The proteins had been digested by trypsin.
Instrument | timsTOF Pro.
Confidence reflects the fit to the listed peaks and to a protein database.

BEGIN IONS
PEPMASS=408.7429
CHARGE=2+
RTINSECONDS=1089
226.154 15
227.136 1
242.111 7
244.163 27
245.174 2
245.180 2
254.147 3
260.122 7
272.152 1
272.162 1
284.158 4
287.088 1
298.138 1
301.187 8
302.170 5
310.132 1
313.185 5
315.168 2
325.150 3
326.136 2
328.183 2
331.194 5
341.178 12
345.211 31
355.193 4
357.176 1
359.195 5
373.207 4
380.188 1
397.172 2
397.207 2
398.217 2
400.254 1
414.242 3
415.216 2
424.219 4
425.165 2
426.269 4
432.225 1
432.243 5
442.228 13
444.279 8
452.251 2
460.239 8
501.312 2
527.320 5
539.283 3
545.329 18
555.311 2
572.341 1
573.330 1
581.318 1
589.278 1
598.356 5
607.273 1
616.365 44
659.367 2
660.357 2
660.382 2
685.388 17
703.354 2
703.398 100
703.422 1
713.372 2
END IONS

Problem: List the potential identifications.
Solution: ISATVTPK
Certainty: very high, 99%

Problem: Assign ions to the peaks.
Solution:
244.16,y2
345.21,y3
444.28,y4
545.33,y5
616.37,y6
703.40,y7
272.16,b3
373.21,b4
573.33,b6
226.15,y2-H2O
227.14,y2-NH3
328.18,y3-NH3
426.27,y4-H2O
527.32,y5-H2O
598.36,y6-H2O
685.39,y7-H2O
254.15,b3-H2O
355.19,b4-H2O
555.31,b6-H2O
242.11,SAT-H2O internal
260.12,SAT internal
284.16,TVT-H2O internal
302.17,TVT internal
359.20,SATV internal